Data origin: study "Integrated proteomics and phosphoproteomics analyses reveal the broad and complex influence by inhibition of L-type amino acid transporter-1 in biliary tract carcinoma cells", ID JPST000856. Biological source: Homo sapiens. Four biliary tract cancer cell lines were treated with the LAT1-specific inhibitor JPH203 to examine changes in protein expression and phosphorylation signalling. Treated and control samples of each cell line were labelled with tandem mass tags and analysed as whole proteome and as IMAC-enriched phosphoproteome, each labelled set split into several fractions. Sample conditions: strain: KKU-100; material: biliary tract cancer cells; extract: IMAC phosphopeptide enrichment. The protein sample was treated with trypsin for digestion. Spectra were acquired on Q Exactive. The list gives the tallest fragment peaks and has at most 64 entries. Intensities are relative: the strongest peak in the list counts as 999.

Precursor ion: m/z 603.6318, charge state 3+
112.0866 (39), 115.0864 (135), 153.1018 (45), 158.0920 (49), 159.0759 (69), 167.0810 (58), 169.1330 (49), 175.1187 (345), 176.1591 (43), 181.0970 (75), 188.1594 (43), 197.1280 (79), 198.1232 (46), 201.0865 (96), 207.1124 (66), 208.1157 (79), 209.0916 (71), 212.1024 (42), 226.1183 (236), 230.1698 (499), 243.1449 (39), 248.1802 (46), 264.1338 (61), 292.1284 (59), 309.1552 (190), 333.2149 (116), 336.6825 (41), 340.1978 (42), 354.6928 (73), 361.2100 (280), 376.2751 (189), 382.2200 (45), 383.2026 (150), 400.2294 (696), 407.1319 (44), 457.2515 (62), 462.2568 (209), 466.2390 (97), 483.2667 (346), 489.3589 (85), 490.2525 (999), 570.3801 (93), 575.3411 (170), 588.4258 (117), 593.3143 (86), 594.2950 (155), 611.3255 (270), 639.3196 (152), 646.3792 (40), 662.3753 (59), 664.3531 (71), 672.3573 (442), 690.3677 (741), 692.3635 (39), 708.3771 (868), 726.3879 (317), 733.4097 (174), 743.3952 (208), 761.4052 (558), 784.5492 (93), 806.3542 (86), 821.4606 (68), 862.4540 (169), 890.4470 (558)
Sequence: [+229.1629]-MEISAELPQT[+79.9663]PQR
Conf.: 99%
PTMs: a TMT 6/10/11-plex tag on the N-terminus and phosphorylation on T10
Theoretical neutral mass: 1807.8742 Da
Precursor error: -0.4 ppm
Explained intensity: 75%
Backbone bonds with an ion: 8 of 12
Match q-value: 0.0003
Protein match: E3 ubiquitin-protein ligase UBR1 (UBR1, Q8IWV7)
Residues: 12-24
Protein's organism: Homo sapiens
Precursor neutral mass: 1807.874 Da
Peaks accounted for:
  112.0866 immonium R-NH3
  158.0920 y1-NH3
  159.0759 int(SA)
  175.1187 y1
  198.1232 int(PQ-CO)
  201.0865 int(AE)
  226.1183 int(PQ)
  230.1698 tag ion
  333.2149 a1
  354.6928 y6-H3PO4++
  361.2100 b1
  382.2200 y3-H2O
  383.2026 y3-NH3
  400.2294 y3
  407.1319 int(PQT[+79.9663])
  462.2568 a2
  483.2667 y4-H3PO4
  490.2525 b2
  575.3411 a3
  611.3255 y5-H3PO4
  662.3753 a4
  672.3573 b4-H2O
  690.3677 b4
  708.3771 y6-H3PO4
  733.4097 a5
  743.3952 b5-H2O
  761.4052 b5
  806.3542 y6
  821.4606 y7-H3PO4
  862.4540 a6
  890.4470 b6